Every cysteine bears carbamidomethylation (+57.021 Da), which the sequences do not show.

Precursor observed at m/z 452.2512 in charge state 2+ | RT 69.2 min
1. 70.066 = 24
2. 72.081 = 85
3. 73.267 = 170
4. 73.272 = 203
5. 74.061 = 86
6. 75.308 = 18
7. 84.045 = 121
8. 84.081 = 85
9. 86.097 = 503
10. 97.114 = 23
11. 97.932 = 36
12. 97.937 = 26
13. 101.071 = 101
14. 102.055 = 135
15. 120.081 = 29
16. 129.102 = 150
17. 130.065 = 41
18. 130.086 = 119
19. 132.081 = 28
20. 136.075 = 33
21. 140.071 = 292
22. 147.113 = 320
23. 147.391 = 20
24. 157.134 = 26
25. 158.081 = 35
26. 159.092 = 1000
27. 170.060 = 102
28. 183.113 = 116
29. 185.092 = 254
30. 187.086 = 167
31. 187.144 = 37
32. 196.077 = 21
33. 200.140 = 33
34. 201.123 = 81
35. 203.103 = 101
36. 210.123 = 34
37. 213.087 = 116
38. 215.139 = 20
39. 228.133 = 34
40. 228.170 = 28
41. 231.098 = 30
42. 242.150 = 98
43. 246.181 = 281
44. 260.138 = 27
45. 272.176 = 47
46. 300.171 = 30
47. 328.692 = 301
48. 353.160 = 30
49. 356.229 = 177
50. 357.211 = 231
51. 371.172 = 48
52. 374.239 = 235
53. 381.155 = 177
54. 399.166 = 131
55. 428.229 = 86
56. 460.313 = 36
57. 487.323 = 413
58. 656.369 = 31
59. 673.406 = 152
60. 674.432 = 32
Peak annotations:
147.113  y1
246.181  y2
374.239  y3
487.323  y4
673.406  y5
231.098  b2
129.102  y1-H2O
130.086  y1-NH3
228.170  y2-H2O
356.229  y3-H2O
357.211  y3-NH3
328.692  y5-NH3(2+)
213.087  b2-H2O
399.166  b3-H2O
102.055  a1
203.103  a2
200.140  internal QV-CO
228.133  internal QV
242.150  internal LQ
272.176  internal WL-CO
300.171  internal WL
428.229  internal WLQ
72.081  imm. V
74.061  imm. T
84.045  imm. E-H2O
84.081  imm. K-NH3
86.097  imm. L/I
101.071  imm. Q
159.092  imm. W
Sequences that fit:
1. ETWLQVK	very high
Modified residues: none | Calculated mass: 902.4862 Da | Precursor error: +1.9 ppm | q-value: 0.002 | Neutral mass: 902.488 Da

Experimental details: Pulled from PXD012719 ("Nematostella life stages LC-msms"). Taxonomy: Nematostella vectensis. Enzyme used for proteolysis: trypsin. Fragmentation: HCD; instrument: Q Exactive.